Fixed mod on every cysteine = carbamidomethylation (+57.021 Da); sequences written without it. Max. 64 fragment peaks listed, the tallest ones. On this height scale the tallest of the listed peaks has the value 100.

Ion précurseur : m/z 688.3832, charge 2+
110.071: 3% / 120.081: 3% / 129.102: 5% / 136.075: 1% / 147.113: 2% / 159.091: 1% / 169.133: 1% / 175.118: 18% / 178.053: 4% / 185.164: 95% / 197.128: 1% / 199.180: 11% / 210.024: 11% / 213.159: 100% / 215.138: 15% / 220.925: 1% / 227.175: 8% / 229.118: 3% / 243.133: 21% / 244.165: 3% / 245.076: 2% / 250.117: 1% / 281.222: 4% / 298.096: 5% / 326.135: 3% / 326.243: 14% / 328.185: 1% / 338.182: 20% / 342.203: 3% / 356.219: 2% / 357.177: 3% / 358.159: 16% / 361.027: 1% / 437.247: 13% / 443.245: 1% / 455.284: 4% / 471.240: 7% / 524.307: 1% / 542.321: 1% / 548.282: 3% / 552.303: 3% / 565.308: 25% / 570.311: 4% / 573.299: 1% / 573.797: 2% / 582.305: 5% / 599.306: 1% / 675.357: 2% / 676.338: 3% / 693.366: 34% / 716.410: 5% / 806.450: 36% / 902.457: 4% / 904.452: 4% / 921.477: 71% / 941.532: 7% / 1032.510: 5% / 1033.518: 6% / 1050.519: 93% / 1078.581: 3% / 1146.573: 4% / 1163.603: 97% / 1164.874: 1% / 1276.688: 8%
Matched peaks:
  136.075 imm. Y
  175.118 y1
  185.164 a2
  199.180 int LL-CO
  213.159 b2
  215.138 int LE-CO
  227.175 int LL
  229.118 int DL
  243.133 int LE
  245.076 int ED
  326.243 b3
  338.182 y2
  356.219 int LLE
  357.177 int DLQ
  358.159 int LED
  437.247 y3
  455.284 b4
  471.240 int LLED
  542.321 a5
  548.282 y4-NH3
  552.303 b5-H2O
  565.308 y4
  570.311 b5
  573.299 y9-H2O 2+
  573.797 y9-NH3 2+
  582.305 y9 2+
  676.338 y5-NH3
  693.366 y5
  806.450 y6
  904.452 y7-NH3
  921.477 y7
  1032.510 y8-H2O
  1033.518 y8-H2O iso1
  1050.519 y8
  1146.573 y9-NH3
  1163.603 y9
  1276.688 y10
Best candidate: VLLEDLQQVYR (secure)
Elemental formula: C62H102N16O19; Precursor mass error: +0.8 ppm; Explained intensity: 90%; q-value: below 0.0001

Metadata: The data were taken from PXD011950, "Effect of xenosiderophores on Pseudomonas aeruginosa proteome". Sample origin: Pseudomonas aeruginosa PAO1. The study asks how Pseudomonas aeruginosa changes its proteome when it senses siderophores made by other microbes (xenosiderophores). PAO1 was grown under iron starvation with or without different xenosiderophores, and cell lysates were analysed by shotgun proteomics in biological triplicates. The sample: strain: PAO1; material: cell lysate; medium: iron-starvation medium. Cleavage enzyme: trypsin. Instrument of acquisition: Q Exactive.